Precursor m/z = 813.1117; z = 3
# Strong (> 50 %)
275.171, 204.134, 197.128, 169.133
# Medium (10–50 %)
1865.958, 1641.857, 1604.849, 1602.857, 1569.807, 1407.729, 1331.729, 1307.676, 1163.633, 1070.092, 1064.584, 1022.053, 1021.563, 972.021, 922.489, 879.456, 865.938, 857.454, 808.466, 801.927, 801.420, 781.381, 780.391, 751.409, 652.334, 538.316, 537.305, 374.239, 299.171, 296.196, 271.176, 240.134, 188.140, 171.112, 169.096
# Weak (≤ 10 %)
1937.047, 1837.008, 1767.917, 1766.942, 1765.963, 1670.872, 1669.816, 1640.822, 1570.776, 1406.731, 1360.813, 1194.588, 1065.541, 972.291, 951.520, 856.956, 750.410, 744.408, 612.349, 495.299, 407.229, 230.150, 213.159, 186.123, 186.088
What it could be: unidentified

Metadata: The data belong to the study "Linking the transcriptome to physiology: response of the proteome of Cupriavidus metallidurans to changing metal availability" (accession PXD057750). Biological source: Cupriavidus metallidurans CH34. Experimental condition: medium: Tris-buffered mineral salt medium with sodium gluconate. Proteins were proteolysed with trypsin. The instrument in this experiment was Orbitrap Exploris 480; ions were fragmented by HCD.